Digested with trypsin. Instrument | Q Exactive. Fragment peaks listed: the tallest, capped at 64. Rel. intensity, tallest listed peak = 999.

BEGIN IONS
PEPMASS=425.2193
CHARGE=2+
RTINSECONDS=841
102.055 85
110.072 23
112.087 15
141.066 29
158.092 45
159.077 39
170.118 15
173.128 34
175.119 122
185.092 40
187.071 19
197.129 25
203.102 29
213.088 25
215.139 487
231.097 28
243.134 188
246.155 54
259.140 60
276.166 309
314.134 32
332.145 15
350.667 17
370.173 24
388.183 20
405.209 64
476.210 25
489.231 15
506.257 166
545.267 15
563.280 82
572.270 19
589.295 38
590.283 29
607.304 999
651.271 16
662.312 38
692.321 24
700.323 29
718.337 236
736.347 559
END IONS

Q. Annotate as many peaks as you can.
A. y1 +R at 175.119, y2 +T at 276.166, y3 +E at 405.209, y4 +T at 506.257, y5 +T at 607.304, y6 +E at 736.347, b2 +IE at 243.134, y1-NH3 at 158.092, y2-NH3 at 259.140, y3-NH3 at 388.183, y4-NH3 at 489.231, y5-H2O at 589.295, y5-NH3 at 590.283, y6-H2O at 718.337, a2 at 215.139, internal TT-H2O at 185.092, internal TT at 203.102, internal ET-H2O at 213.088, internal ET at 231.097, internal ETT-H2O at 314.134, internal ETT at 332.145, immonium E at 102.055, immonium R-NH3 at 112.087

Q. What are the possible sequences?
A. IETTETR (near certain)

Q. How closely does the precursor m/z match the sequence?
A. The deviation from the calculated m/z of 425.2193 is +0.1 ppm.

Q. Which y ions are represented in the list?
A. y1, y2, y3, y4, y5 and y6.